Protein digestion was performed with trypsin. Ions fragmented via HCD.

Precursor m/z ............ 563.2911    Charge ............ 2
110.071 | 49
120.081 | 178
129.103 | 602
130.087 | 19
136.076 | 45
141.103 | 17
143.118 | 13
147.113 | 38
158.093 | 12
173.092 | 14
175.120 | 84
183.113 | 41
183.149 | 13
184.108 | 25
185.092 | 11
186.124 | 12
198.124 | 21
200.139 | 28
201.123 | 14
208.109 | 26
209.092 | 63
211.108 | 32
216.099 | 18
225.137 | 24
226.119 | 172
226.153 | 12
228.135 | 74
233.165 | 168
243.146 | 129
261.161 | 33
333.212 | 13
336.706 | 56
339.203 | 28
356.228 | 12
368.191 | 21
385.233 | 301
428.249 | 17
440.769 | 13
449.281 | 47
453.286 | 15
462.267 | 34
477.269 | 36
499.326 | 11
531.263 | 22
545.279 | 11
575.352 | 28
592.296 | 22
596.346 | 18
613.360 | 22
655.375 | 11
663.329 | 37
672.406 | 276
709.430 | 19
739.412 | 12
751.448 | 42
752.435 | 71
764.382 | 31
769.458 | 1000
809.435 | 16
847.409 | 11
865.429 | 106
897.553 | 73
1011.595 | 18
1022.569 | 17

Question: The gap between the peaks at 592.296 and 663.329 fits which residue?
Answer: The residue matching the gap of 71.033 is alanine (A), residue mass 71.037.

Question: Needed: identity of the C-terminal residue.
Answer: K, lysine.

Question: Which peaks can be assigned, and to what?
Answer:
ion	m/z
y(1)	147.11
y(3)	333.21
y(5)	477.27
y(6)	592.30
y(7)	663.33
y(8)	764.38
y(9)	865.43
b(2)	261.16
y(1)-H2O	129.10
y(1)-NH3	130.09
a(2)	233.17
imm(F)	120.08

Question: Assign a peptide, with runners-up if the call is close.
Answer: {"FITTADGSSVK": 0.99}
Probably co-isolated: INKPPLSLSR [z=2] - y(1) 175.12, b(2) 228.14, b(3) 356.23, b(4) 453.29, y(4) 462.27, y(5) 575.35, y(6) 672.41, y(7) 769.46, y(8) 897.55, y(9) 1011.60